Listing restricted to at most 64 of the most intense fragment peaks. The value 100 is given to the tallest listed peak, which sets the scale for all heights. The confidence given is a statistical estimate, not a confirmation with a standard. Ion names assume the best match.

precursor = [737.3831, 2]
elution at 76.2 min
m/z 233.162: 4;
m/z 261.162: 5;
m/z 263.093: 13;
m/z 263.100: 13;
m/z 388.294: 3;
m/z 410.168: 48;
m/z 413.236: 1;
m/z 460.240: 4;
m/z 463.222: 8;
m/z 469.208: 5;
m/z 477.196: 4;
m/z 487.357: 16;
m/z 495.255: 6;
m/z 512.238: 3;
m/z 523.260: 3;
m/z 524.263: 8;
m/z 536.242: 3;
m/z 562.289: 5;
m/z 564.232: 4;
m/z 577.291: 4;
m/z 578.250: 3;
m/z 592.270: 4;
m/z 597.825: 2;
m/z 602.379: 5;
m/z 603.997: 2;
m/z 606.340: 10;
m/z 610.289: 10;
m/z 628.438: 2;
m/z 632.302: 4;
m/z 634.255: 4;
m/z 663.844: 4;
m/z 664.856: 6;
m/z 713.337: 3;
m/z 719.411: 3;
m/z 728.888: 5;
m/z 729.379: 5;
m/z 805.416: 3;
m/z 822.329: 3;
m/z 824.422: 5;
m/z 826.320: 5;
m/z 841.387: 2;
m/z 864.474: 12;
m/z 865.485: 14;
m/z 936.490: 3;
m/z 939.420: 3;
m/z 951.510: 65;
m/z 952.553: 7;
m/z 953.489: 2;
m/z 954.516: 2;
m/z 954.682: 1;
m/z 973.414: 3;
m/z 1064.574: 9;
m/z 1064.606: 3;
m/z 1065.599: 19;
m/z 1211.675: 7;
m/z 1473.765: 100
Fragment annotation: b2 (263.100), y3 (388.294), b3 (410.168), internal-FDDV (477.196), y4 (487.357), a4 (495.255), b4 (523.260), b5-18 (592.270), y10-17^2 (597.825), y5 (602.379), y10^2 (606.340), b5 (610.289), y11^2 (663.844), y7 (864.474), y8 (951.510), y9 (1064.606), y10 (1211.675)
Leading candidate: FDFISFDDVLKK
Assignment confidence: 99%
PTMs: none | Elemental formula: C71H104N14O20 | Monoisotopic mass: 1472.7551 Da | Precursor mass error: -2.4 ppm | Matched intensity: 43% | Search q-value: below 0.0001 | Taxon: Flavobacterium johnsoniae | Neutral mass: 1472.752 Da

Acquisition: The sample comes from Flavobacterium johnsoniae. Conditions of this sample: medium: CYE medium. Digestion enzyme: trypsin. Instrument used: timsTOF Pro.